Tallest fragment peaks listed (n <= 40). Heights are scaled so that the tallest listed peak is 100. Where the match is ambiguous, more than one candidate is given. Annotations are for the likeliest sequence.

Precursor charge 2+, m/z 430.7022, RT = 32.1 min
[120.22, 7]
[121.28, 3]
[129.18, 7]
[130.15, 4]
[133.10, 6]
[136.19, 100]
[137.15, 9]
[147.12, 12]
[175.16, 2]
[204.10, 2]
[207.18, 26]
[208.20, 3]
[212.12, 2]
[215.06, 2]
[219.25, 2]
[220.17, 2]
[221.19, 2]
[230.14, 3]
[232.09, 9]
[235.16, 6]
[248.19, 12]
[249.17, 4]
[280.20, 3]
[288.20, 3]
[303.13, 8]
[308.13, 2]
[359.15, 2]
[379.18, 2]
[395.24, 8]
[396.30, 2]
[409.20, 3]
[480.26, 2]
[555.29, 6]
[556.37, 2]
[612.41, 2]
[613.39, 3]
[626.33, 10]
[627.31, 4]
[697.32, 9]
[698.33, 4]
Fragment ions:
147.12 → y1 +K
248.19 → y2 +T
395.24 → y3 +F
555.29 → y4 +C[+57.0215]
626.33 → y5 +A
697.32 → y6 +A
235.16 → b2 +YA
613.39 → b5 +AC[+57.0215]F
129.18 → y1-H2O
230.14 → y2-H2O
288.20 → b3-H2O
207.18 → a2
120.22 → immonium F
396.30 → y3 M+1
556.37 → y4 M+1
627.31 → y5 M+1
698.33 → y6 M+1
Proposed sequence: YAAC[+57.0215]FTK [99%]
Mods: carbamidomethylation on C4
Formula: C39H57N9O11S
Precursor error: +0.0 ppm
Backbone bonds with an ion: 6 of 6

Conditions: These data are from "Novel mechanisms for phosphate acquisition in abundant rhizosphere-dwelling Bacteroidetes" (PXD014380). Source organism: Flavobacterium sp. 316. Experimental condition: strain: DSM2064 (UW101); treatment: phosphate deplete; dose: 50 µM KH2PO4; medium: Minimal A medium with glucose. Protease: trypsin. For these measurements the instrument was Orbitrap Fusion ETD. Expect fragment mass errors of up to 0.5 m/z.